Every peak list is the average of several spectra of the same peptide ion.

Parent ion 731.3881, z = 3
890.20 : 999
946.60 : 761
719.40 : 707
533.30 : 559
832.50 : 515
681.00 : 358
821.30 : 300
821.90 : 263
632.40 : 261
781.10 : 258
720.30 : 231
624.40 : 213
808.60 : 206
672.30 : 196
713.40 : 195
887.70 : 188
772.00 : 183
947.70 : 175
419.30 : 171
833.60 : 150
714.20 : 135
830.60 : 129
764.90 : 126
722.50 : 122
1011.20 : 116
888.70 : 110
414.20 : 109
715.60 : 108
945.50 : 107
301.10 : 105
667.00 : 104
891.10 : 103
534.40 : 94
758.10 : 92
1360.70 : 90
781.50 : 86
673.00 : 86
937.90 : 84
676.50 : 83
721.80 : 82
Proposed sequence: NGEIYTYIGHVLISVNPFR
Conf.: confident
Formula: C102H154N26O28; Bond coverage: 12 of 18; Protein: Myosin-1 (myo1, Q9Y7Z8); Protein positions: 66-84; Species: Schizosaccharomyces pombe; Order not shown by the fragments: N1-G2, I8-V11, P17-R19
Peaks accounted for: 301.10 is b3, 414.20 is b4, 419.30 is y3, 533.30 is y4, 534.40 is y4 isotope, 624.40 is b11^2, 632.40 is y5, 676.50 is y12^2, 681.00 is b12^2, 719.40 is y6, 720.30 is y6 isotope, 758.10 is y13^2, 772.00 is b14-H2O^2, 781.10 is b14^2, 808.60 is y14^2, 821.90 is b15-NH3^2 or b15-H2O^2, 830.60 is b15^2, 832.50 is y7, 833.60 is y7 isotope, 887.70 is b16^2, 890.20 is y15^2, 945.50 is y8, 946.60 is y16^2, 1011.20 is y17^2, 1360.70 is b12

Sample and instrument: Derived from Schizosaccharomyces pombe. The method of fragmentation was CID. Fragments were measured at unit resolution, so match them within 0.5 m/z.